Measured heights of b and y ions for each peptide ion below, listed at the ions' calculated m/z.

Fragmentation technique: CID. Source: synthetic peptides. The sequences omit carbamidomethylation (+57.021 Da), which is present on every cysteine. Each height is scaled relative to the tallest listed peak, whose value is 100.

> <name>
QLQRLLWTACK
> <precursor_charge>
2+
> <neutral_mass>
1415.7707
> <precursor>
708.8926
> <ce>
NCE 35
Product m/z, I, annotation
307.143, 55, y2
333.157, 5, y5++
378.181, 32, y3
479.228, 68, y4
520.306, 9, b8++
524.292, 9, y8++
526.310, 14, b4
555.825, 9, b9++
588.321, 18, y9++
635.840, 32, b10++
639.394, 23, b5
644.863, 41, y10++
665.308, 100, y5
752.478, 82, b6
778.392, 18, y6
891.476, 14, y7
938.557, 77, b7
1039.605, 32, b8
1047.577, 9, y8
1110.642, 73, b9
1175.635, 14, y9
1270.672, 18, b10
1288.719, 14, y10

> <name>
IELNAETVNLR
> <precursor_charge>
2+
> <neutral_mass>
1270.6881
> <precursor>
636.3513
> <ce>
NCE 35
Product m/z, I, annotation
243.134, 49, b2
288.203, 11, y2
356.218, 16, b3
401.725, 1, y7++
402.246, 52, y3
458.746, 2, y8++
470.261, 14, b4
501.314, 36, y4
515.288, 68, y9++
541.298, 29, b5
579.809, 11, y10++
602.362, 71, y5
670.341, 15, b6
731.405, 100, y6
771.388, 7, b7
802.442, 65, y7
870.457, 12, b8
916.485, 73, y8
984.500, 4, b9
1029.569, 81, y9
1097.584, 5, b10
1158.611, 4, y10

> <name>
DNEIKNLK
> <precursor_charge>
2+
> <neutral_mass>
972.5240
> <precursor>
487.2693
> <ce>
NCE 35
Product m/z, I, annotation
147.113, 5, y1
230.077, 17, b2
260.197, 6, y2
357.674, 6, b6++
359.120, 20, b3
372.734, 3, y6++
374.240, 20, y3
414.217, 1, b7++
429.756, 100, y7++
472.204, 11, b4
502.335, 24, y4
600.299, 2, b5
615.419, 35, y5
714.342, 7, b6
744.461, 18, y6
827.426, 16, b7

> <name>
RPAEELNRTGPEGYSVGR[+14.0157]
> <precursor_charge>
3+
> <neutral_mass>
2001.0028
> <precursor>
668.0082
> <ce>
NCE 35
Product m/z, I, annotation
246.156, 2, y2
254.161, 6, b2
325.198, 1, b3
326.674, 2, y6++
345.224, 2, y3
432.257, 6, y4
439.722, 6, y8++
454.241, 7, b4
468.233, 2, y9++
483.759, 11, b8++
518.757, 3, y10++
534.283, 4, b9++
562.794, 10, b10++
583.283, 16, b5
595.320, 8, y5
596.807, 10, y11++
611.320, 5, b11++
652.341, 40, y6
653.829, 32, y12++
675.842, 13, b12++
696.367, 9, b6
704.352, 2, b13++
710.371, 33, y13++
774.892, 25, y14++
781.384, 7, y7
785.884, 7, b14++
810.410, 8, b7
829.400, 9, b15++
839.413, 12, y15++
874.932, 22, y16++
878.437, 19, y8
907.445, 34, b17++
923.458, 100, y17++
935.458, 12, y9
1036.506, 14, y10

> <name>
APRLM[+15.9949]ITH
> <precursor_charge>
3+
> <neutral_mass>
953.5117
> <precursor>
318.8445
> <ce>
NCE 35
Product m/z, I, annotation
156.077, 2, y1
169.097, 2, b2
257.124, 2, y2
259.126, 1, y4++
293.163, 8, b5++
370.208, 5, y3
393.718, 17, y6++
438.282, 1, b4
442.245, 100, y7++

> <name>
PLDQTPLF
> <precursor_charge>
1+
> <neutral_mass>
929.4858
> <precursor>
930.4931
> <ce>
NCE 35
Product m/z, I, annotation
326.171, 27, b3
376.223, 15, y3
454.230, 17, b4
477.271, 21, y4
555.277, 100, b5
605.329, 4, y5
652.330, 5, b6
720.356, 4, y6
765.414, 27, b7

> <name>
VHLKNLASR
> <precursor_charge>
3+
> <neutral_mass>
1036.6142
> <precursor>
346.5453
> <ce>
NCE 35
Product m/z, I, annotation
167.098, 1, y3++
175.119, 1, y1
223.640, 4, y4++
237.135, 52, b2
239.660, 1, b4++
262.151, 24, y2
280.661, 4, y5++
296.682, 6, b5++
333.188, 53, y3
350.219, 5, b3
353.224, 4, b6++
388.742, 5, b7++
401.251, 100, y7++
446.272, 17, y4
469.780, 30, y8++
478.314, 7, b4
560.315, 17, y5
592.357, 2, b5
688.410, 1, y6

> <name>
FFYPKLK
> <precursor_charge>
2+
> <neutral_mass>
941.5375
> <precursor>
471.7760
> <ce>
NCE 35
Product m/z, I, annotation
243.176, 6, y4++
260.197, 3, y2
295.144, 42, b2
324.708, 3, y5++
398.242, 6, y6++
458.207, 13, b3
485.345, 42, y4
648.408, 100, y5
795.476, 13, y6
796.439, 13, b6